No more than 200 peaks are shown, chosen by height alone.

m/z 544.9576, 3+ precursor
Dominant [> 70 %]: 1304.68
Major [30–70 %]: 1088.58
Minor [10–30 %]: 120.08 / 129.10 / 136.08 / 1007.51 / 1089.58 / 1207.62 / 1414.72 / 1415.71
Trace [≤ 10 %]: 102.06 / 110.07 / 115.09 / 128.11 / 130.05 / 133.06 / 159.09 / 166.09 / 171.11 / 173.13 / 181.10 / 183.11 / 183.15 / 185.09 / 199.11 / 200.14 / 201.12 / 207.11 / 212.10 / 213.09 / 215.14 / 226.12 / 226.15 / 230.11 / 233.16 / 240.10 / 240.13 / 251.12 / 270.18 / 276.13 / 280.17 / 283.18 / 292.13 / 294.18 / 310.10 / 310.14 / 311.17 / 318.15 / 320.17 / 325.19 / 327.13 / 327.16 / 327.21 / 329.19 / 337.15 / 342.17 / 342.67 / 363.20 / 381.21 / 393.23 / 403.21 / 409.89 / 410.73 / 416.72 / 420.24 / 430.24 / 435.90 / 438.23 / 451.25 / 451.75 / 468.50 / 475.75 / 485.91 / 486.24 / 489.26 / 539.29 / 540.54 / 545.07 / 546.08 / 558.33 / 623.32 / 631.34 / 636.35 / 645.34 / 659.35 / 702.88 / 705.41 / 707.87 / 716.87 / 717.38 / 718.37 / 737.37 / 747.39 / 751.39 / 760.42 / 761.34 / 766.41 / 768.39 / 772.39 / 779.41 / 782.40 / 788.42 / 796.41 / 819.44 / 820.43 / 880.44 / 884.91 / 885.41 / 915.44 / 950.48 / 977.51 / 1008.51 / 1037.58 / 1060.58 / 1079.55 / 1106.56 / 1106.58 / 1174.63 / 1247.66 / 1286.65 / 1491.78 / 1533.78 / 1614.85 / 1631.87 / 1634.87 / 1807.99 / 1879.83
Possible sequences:
#1 VTQPTVGMNFKTPRG 0.99
Modified residues: none
Elemental formula: C71H117N21O21S
Theoretical neutral mass: 1631.8454 Da
Bond coverage: 12 of 14
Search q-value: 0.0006
From protein: Small ribosomal subunit protein eS17 (Rps17, P63276)
Location: 119-133
Protein's organism: Mus musculus
Observed mass: 1631.851 Da
Order not shown by the fragments: Q3-P4, P13-R14
Peak labels:
1304.68: b12
1088.58: y10-H2O
1415.71: y13-NH3
1414.72: y13-H2O
1007.51: y9
120.08: imm(F)
1089.58: y10-H2O iso1
1207.62: y11
1106.58: y10
173.13: a2
201.12: b2
207.11: y4-NH3²⁺
1286.65: b12-H2O
311.17: b3-H2O
183.11: b2-H2O
707.87: y13-H2O²⁺
230.11: TQ internal
1533.78: y14
819.44: y7
430.24: y4
329.19: y3
705.41: y6
716.87: y13²⁺
212.10: TQ-H2O internal
558.33: y5
199.11: PT internal
181.10: PT-H2O internal
171.11: PT-CO internal
486.24: PTVGM internal
226.12: QP internal
950.48: y8
475.75: y8²⁺
779.41: b14²⁺
1008.51: y9 iso1
327.16: TQP internal

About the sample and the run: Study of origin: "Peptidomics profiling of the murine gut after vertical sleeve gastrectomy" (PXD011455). Sample organism: Mus musculus. Sample conditions: extract: 80% acetonitrile supernatant, HLB solid phase extraction, reduced and alkylated peptides. Digestion enzyme: none used. Data were collected on Q Exactive.